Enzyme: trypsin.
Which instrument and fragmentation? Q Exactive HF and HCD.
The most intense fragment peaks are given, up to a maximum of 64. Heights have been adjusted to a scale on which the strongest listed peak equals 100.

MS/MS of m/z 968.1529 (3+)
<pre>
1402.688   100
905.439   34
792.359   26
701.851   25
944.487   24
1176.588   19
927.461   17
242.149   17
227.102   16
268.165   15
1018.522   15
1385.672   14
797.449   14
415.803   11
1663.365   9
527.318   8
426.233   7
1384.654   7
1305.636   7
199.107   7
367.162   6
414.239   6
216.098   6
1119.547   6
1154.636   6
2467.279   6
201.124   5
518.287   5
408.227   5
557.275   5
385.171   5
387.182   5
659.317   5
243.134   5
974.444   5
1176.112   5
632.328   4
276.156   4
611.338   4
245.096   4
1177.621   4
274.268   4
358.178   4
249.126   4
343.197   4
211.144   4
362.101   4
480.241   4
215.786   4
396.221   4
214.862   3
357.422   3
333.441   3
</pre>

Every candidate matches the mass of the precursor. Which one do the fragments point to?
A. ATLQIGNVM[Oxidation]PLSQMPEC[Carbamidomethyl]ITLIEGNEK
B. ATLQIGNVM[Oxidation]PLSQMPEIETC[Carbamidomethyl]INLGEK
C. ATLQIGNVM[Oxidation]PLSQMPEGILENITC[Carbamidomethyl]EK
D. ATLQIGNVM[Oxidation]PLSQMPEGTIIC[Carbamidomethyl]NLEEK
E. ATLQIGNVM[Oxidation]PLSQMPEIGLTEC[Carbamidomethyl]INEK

ATLQIGNVM[Oxidation]PLSQMPEGTIIC[Carbamidomethyl]NLEEK, candidate D. Count of matched b and y ions: 10 for A, 10 for B, 11 for C, 15 for D and 11 for E.

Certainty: confident
Assigned peaks:
276.156	y2+
518.287	y4+
632.328	y5+
792.359	y6+
905.439	y7+
1018.522	y8+
1176.588	y10+
1305.636	y11+
1402.688	y12+
701.851	y12++
414.239	b4+
527.318	b5+
797.449	b8+
944.487	b9+
1154.636	b11+
387.182	y3-H2O+
1384.654	y12-H2O+
1385.672	y12-NH3+
268.165	b3-H2O+
396.221	b4-H2O+
927.461	b9-NH3+
199.107	internal PE-CO
201.124	internal LS
211.144	internal PL
216.098	internal SQ
227.102	internal PE
242.149	internal LQ
243.134	internal LE
245.096	internal M[Oxidation]P
343.197	internal TLQ
358.178	internal M[Oxidation]PL
385.171	internal PEGT
426.233	internal PLSQ
557.275	internal PLSQM
611.338	internal PEGTII